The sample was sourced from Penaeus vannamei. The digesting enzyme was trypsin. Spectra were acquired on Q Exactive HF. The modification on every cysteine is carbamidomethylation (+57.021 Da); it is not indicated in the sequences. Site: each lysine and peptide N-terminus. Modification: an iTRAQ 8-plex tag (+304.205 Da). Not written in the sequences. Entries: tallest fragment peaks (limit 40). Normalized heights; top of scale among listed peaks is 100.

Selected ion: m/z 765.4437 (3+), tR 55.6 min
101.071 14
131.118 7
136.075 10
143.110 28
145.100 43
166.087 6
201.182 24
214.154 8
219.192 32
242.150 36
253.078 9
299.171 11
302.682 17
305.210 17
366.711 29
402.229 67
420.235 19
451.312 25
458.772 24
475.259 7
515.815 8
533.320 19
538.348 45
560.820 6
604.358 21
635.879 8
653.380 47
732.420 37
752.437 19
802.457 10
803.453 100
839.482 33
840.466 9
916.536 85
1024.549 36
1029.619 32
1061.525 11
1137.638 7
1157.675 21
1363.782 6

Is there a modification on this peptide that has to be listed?
No modification to report.

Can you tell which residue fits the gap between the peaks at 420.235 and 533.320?
The gap comes to 113.085. The residue that fits is leucine or isoleucine (L/I), residue mass 113.084.

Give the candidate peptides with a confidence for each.
DLAQAILQLGQSVDSK, probability 99%

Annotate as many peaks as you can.
immonium Q: 101.071
internal-LQ-CO: 214.154
internal-LQ: 242.150
internal-QLG: 299.171
whole tag: 305.210
b1: 420.235
y1: 451.312
y6-H2O^2: 475.259
b2: 533.320
y2: 538.348
b3: 604.358
y3: 653.380
b4: 732.420
y4: 752.437
b5: 803.453
y5: 839.482
b6: 916.536
y7: 1024.549
b7: 1029.619
y8: 1137.638
b8: 1157.675

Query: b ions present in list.
b1, b2, b3, b4, b5, b6, b7 and b8.